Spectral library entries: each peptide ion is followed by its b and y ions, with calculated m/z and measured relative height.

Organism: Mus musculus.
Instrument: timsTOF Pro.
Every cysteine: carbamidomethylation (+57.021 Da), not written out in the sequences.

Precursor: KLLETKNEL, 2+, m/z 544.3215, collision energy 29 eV
355.270: 100 = b3; 375.187: 25 = y3; 484.313: 27 = b4; 503.282: 29 = y4;
585.361: 30 = b5; 604.330: 42 = y5; 713.456: 83 = b6; 733.373: 18 = y6;
827.499: 30 = b7; 846.457: 89 = y7; 956.541: 19 = b8; 959.541: 53 = y8

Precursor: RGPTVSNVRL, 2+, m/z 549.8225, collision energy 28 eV
412.230: 28 = b4; 501.314: 59 = y4; 511.299: 100 = b5; 588.346: 52 = y5;
598.331: 42 = b6; 687.415: 45 = y6; 712.374: 77 = b7; 788.462: 76 = y7;
811.442: 38 = b8; 885.515: 36 = y8; 942.537: 55 = y9

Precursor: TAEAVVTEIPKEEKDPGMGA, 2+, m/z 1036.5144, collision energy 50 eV
302.135: 43 = b3; 373.172: 47 = b4; 432.191: 49 = y5; 472.240: 51 = b5;
547.218: 28 = y6; 571.309: 39 = b6; 672.356: 63 = b7; 801.399: 100 = b8;
914.483: 48 = b9; 933.398: 19 = y9

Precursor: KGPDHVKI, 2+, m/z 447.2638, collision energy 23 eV
398.203: 87 = b4; 496.324: 30 = y4; 535.262: 40 = b5; 611.351: 73 = y5;
634.331: 81 = b6; 708.404: 42 = y6; 762.426: 100 = b7; 765.425: 64 = y7

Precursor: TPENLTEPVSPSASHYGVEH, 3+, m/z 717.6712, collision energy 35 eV
328.150: 38 = b3; 441.209: 41 = y4; 442.193: 25 = b4; 542.246: 100 = y10++;
555.277: 96 = b5; 585.762: 67 = y11++; 604.273: 41 = y5; 635.297: 33 = y12++;
656.325: 47 = b6; 683.823: 72 = y13++; 741.331: 40 = y6; 748.344: 45 = y14++;
774.370: 39 = b15++; 785.368: 51 = b7; 798.868: 31 = y15++; 828.363: 26 = y7;
855.902: 39 = b16++; 884.413: 22 = b17++; 899.401: 31 = y8; 912.432: 46 = y17++;
933.947: 38 = b18++; 976.953: 44 = y18++; 981.489: 24 = b9; 986.433: 37 = y9;
998.468: 42 = b19++; 1068.521: 6 = b10; 1083.485: 56 = y10

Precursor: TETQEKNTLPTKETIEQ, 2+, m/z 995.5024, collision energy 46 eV
389.203: 100 = y3; 460.204: 51 = b4; 589.246: 70 = b5; 619.293: 26 = y5;
717.341: 96 = b6; 747.388: 84 = y6; 831.384: 33 = b7; 848.436: 41 = y7;
932.432: 39 = b8; 945.489: 96 = y8; 1045.516: 17 = b9

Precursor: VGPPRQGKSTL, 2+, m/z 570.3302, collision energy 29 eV
320.182: 38 = y3; 505.298: 100 = y5; 633.357: 50 = y6; 635.362: 56 = b6;
692.384: 56 = b7; 789.458: 8 = y7; 820.479: 29 = b8; 886.510: 39 = y8;
907.511: 45 = b9; 983.563: 28 = y9; 1008.559: 43 = b10; 1040.585: 44 = y10

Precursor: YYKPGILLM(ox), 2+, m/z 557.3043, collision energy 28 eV
327.134: 45 = b2; 392.221: 68 = y3; 455.229: 38 = b3; 505.305: 26 = y4;
609.303: 24 = b5; 659.380: 100 = y6; 722.387: 76 = b6; 787.475: 69 = y7;
835.471: 84 = b7; 948.555: 60 = b8; 950.538: 48 = y8